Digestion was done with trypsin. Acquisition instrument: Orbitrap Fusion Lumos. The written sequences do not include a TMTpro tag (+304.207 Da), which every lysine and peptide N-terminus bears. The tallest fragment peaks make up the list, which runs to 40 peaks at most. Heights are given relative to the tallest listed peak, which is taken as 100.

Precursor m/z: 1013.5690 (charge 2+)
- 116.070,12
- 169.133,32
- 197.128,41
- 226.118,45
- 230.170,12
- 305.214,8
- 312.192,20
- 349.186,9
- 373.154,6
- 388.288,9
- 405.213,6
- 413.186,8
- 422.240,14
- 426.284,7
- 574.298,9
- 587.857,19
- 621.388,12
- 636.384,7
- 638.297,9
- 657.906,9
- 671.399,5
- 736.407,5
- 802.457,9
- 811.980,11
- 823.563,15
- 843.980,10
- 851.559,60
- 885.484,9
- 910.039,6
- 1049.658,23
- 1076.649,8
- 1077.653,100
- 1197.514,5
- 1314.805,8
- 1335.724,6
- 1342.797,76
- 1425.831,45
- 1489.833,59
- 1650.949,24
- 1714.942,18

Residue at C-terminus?
P (proline).

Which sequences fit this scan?
GGKPEPPAM(+15.99)PQPVP
Est. probability: 98%
Next best: none

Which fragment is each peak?
116.070	y1
312.192	y3
851.559	b3
1077.653	b5
636.384	b7^2
1342.797	b8
1489.833	b9
1714.942	b11
197.128	y2-H2O
422.240	y4-H2O
885.484	y9-CH4SO
1425.831	b9-CH4SO
1650.949	b11-CH4SO
823.563	a3
1049.658	a5
1314.805	a8
226.118	int. PQ
373.154	int. M(+15.99)PQ
413.186	int. PPAM(+15.99)
638.297	int. PPAM(+15.99)PQ
305.214	whole tag

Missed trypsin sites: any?
Missed cleavages: none.

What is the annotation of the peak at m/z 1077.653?
The peak at m/z 1077.653 comes from b5, that is, the first 5 residues (GGKPE), charge 1+.

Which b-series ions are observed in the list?
b3, b5, b7, b8, b9 and b11.